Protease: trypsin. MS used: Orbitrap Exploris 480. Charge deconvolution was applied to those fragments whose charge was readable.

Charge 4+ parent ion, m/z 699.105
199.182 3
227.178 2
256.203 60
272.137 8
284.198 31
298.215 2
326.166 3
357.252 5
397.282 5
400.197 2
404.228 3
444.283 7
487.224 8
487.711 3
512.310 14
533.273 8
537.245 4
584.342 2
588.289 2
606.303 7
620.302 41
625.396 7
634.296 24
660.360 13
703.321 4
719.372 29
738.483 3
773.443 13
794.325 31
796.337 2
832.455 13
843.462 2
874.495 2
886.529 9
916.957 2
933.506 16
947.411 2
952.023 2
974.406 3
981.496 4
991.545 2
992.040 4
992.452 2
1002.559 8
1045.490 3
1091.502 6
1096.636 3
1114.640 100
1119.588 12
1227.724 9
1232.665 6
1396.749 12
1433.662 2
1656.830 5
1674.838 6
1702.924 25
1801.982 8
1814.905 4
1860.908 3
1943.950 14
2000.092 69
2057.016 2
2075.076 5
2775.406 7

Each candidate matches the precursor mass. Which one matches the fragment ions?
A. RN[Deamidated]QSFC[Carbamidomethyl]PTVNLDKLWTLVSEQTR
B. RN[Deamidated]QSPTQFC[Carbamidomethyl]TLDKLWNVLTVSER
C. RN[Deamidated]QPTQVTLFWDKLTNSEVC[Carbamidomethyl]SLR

Chosen: A (RN[Deamidated]QSFC[Carbamidomethyl]PTVNLDKLWTLVSEQTR). In terms of matched b and y ions, the counts are 23 for A, 4 for B and 2 for C.

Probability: 0.98
Ion assignments: 272.137 b2, 400.197 b3, 404.228 y3, 487.224 b4, 487.711 b8-18^2, 533.273 y4, 537.245 b9-18^2, 606.303 a5, 620.302 y5, 634.296 b5, 719.372 y6, 794.325 b6, 832.455 y7, 843.462 y14-17^2, 933.506 y8, 952.023 y16^2, 974.406 b8-18, 981.496 b16^2, 991.545 y17-18^2, 992.040 y17-17^2, 1091.502 b9, 1119.588 y9, 1232.665 y10, 1433.662 b12, 1656.830 b14-18, 1674.838 b14, 1702.924 y14, 1801.982 y15, 1860.908 b15, 1943.950 b16-18, 2000.092 y17, 2057.016 b17-18, 2075.076 b17